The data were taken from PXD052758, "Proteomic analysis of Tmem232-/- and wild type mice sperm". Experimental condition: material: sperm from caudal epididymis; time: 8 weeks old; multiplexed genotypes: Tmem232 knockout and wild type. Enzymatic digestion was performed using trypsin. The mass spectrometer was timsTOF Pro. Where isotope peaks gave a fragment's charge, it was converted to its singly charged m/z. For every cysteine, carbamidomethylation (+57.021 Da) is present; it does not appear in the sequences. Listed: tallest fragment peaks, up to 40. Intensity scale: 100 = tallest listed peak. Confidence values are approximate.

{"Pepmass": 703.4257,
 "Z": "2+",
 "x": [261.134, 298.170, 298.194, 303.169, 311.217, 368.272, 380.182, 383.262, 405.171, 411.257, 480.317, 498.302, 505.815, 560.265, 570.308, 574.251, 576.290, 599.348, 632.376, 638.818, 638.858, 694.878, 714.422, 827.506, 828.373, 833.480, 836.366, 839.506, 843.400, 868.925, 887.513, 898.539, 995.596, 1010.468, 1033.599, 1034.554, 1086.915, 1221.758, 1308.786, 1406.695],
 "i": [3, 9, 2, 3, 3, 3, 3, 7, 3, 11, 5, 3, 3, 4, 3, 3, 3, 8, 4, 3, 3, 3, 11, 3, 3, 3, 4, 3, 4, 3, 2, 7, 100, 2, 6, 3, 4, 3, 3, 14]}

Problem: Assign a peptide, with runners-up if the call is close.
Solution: PSLLPALLQQIGR
P(correct): 99%

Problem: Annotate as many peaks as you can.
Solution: 298.17 (b3), 383.26 (a4), 411.26 (b4), 498.30 (y9^2), 714.42 (y6), 827.51 (y7), 898.54 (y8), 995.60 (y9), 1221.76 (y11), 1308.79 (y12)

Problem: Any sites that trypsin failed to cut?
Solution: No missed cleavages.